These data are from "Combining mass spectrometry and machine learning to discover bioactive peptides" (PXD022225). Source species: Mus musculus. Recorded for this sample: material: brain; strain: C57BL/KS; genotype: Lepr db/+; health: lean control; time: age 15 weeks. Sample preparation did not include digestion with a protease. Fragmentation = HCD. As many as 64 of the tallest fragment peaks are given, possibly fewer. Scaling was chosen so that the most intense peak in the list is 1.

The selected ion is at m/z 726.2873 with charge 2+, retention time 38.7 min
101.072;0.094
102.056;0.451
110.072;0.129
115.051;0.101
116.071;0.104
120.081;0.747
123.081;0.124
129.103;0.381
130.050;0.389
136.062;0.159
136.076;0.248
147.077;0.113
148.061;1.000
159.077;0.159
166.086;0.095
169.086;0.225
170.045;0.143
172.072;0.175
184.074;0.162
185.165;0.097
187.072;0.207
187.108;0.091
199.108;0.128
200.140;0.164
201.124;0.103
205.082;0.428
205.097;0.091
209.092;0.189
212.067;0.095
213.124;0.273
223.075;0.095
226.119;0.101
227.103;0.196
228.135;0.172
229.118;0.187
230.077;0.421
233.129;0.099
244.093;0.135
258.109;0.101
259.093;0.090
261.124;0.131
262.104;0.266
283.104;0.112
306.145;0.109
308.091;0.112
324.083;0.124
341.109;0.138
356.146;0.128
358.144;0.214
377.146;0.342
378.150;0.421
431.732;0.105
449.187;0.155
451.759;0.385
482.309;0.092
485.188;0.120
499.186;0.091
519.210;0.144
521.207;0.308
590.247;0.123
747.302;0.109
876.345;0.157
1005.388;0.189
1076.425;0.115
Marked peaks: 148.061 y1; 205.082 y2; 262.104 y3; 261.124 b2; 521.207 b4; 747.302 b6; 876.345 b7; 1005.388 b8; 1076.425 b9; 130.050 y1-H2O; 187.072 y2-H2O; 244.093 y3-H2O; 233.129 a2; 356.146 internal EPE; 358.144 internal PME; 485.188 internal EPEE; 102.056 imm E; 136.076 imm Y
Top candidate: YPMEPEEEANGGE
Posterior probability: 99%
Elemental formula: C60H86N14O26S
Theoretical neutral mass: 1450.5558 Da
Bonds covered: 9 of 12
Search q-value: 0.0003
Protein match: Proenkephalin-A (Penk, P22005)
Residues: 118-130
Species: Mus musculus
Residues whose order the peaks leave open: Y1-P2, M3-E4, P5-E6